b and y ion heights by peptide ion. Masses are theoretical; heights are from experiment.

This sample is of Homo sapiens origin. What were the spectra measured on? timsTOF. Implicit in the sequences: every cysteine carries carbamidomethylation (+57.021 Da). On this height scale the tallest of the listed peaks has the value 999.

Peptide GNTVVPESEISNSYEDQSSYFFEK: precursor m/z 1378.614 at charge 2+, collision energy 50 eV
372.188|873 b4
423.224|757 y3
471.256|301 b5
570.292|999 y4
1279.548|495 y10

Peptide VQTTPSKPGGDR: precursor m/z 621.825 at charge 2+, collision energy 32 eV
228.134|556 b2
329.182|775 b3
430.230|396 b4
501.242|414 y5
614.314|633 b6
629.337|236 y6
813.421|999 y8
914.469|296 y9
1015.517|497 y10
1068.532|609 b11

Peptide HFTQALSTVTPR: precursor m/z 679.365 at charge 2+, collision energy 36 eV
285.135|999 b2
373.219|288 y3
386.182|308 b3
514.241|726 b4
585.278|805 b5
660.367|249 y6
698.362|308 b6
773.452|154 y7
844.489|318 y8
972.547|393 y9
985.510|253 b9
1073.595|432 y10
1220.663|249 y11

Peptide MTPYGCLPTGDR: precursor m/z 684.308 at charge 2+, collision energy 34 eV
233.095|190 b2
347.167|231 y3
448.215|270 y4
493.212|206 b4
545.268|611 y5
658.352|999 y6
710.264|118 b6
818.383|193 y7
823.348|102 b7
875.404|305 y8
920.400|165 b8
1021.448|113 b9
1038.467|118 y9
1135.520|267 y10
1236.568|121 y11

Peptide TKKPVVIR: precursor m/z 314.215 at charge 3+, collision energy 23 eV
288.203|524 y2
292.200|376 y5 2+
356.247|574 y6 2+
358.245|284 b3
387.271|999 y3
420.295|493 y7 2+
486.340|188 y4
554.366|265 b5
583.393|734 y5
711.488|117 y6

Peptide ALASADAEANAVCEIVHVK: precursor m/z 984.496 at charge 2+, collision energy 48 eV
343.198|718 b4
383.240|766 y3
414.235|553 b5
482.309|892 y4
529.262|359 b6
600.299|466 b7
724.435|204 y6
729.341|378 b8
800.378|359 b9
884.466|504 y7
914.421|766 b10
983.534|834 y8
985.458|446 b11
1054.571|466 y9
1084.527|320 b12
1168.614|679 y10
1239.651|999 y11
1244.558|427 b13
1368.694|630 y12
1439.731|388 y13

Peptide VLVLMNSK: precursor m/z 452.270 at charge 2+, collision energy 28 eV
213.160|751 b2
234.145|422 y2
312.228|838 b3
348.188|788 y3
479.228|403 y4
592.312|881 y5
691.381|999 y6
804.465|589 y7

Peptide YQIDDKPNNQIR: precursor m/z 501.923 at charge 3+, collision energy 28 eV
288.203|237 y2
292.129|246 b2
371.204|528 y6 2+
405.213|145 b3
435.251|285 y7 2+
492.765|403 y8 2+
530.305|359 y4
550.278|450 y9 2+
606.820|999 y10 2+
644.347|344 y5
670.849|302 y11 2+
741.400|872 y6
869.495|175 y7
1099.549|255 y9

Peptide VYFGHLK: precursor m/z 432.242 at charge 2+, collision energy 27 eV
260.197|455 y2
397.256|414 y3
410.207|398 b3
454.277|999 y4
604.288|552 b5
717.372|406 b6
764.409|699 y6

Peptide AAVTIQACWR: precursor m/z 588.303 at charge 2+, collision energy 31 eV
242.150|749 b3
343.198|999 b4
521.229|604 y3
584.340|314 b6
592.266|282 y4
720.325|218 y5
815.408|798 b8
833.409|354 y6
934.456|419 y7
1033.525|370 y8